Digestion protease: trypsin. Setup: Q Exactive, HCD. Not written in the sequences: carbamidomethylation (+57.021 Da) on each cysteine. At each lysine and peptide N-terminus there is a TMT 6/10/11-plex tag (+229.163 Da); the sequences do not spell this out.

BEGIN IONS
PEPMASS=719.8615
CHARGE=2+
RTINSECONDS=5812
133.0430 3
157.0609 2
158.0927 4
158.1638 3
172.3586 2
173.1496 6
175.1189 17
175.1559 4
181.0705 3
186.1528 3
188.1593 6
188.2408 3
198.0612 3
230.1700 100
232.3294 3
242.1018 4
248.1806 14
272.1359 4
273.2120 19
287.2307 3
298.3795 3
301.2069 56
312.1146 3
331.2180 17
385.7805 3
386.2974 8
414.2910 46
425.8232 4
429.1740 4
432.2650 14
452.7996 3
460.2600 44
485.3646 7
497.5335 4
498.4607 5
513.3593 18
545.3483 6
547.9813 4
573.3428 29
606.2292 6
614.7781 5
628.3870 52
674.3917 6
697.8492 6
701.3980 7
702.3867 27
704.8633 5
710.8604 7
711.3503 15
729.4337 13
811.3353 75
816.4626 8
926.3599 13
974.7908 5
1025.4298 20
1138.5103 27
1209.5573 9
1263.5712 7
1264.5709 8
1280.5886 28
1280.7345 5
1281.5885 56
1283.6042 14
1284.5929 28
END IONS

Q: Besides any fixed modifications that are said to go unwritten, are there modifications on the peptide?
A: None.

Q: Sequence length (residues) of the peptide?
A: Length: 11 residues.

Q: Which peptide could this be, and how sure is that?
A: ALVDTSCSSNR
Confidence in the match: 99%
Competing matches: none in contention

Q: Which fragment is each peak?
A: tag ion at 230.1700, y7+ at 811.3353, b1+ at 301.2069, b4+ at 628.3870, b2+ at 414.2910, y10+ at 1138.5103, y9+ at 1025.4298, a1+ at 273.2120, b3+ at 513.3593, y1+ at 175.1189, p-NH3++ at 711.3503, y8+ at 926.3599, b5+ at 729.4337, a2+ at 386.2974, b6+ at 816.4626, a3+ at 485.3646, p-H2O++ at 710.8604, y5-NH3+ at 606.2292, y1-NH3+ at 158.0927, y2-NH3+ at 272.1359, imm(C(cam)) at 133.0430